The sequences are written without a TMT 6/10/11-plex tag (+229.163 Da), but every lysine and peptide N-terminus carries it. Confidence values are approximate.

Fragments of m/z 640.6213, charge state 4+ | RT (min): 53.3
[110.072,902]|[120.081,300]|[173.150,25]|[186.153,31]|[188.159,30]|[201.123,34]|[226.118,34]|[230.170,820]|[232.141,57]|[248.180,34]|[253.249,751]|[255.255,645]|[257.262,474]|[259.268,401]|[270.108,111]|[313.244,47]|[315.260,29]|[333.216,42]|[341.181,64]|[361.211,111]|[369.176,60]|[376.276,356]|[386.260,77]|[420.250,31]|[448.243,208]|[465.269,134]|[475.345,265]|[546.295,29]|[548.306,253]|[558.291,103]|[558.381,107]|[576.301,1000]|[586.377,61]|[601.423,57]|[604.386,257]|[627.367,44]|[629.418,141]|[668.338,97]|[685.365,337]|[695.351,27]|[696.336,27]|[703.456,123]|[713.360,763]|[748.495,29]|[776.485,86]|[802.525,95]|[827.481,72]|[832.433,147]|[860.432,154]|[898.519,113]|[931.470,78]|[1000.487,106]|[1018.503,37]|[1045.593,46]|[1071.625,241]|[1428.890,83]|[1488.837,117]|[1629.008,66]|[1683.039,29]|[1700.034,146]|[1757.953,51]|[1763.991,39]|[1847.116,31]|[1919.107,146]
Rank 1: MSQHFASLKPGDVVEVK
ID confidence: 0.99
Error: +2.4 ppm
Bond coverage: 15 of 16
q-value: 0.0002
Protein match: NADH-cytochrome b5 reductase (KIW84_041359, A0A9D4XCF2)
Position in protein: 166-182
Protein's organism: Pisum sativum
Order not fixed by the main ion series: P10-G11
Peaks accounted for:
imm. H: 110.072
imm. F: 120.081
internal-SL: 201.123
cleaved tag: 230.170
internal-PGD: 270.108
a1: 333.216
b1: 361.211
internal-PGDV: 369.176
y1: 376.276
a2: 420.250
b2: 448.243
y2: 475.345
b11+++: 548.306
b3-H2O: 558.291
internal-SLK: 558.381
b3: 576.301
y3-H2O: 586.377
y3: 604.386
internal-KPGD: 627.367
internal-ASLK: 629.418
a4: 685.365
b4-H2O: 695.351
b4-NH3: 696.336
y4: 703.456
b4: 713.360
y5: 802.525
a5: 832.433
b5: 860.432
b6: 931.470
b7-H2O: 1000.487
b7: 1018.503
y8: 1071.625
y9: 1428.890
b9: 1488.837
y11: 1629.008
y12: 1700.034
b12: 1757.953
y13: 1847.116

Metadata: The specimen is from Lathyrus oleraceus subsp. oleraceus. Experimental condition: material: seed protein isolate. enzyme=trypsin. Spectra were acquired on Q Exactive.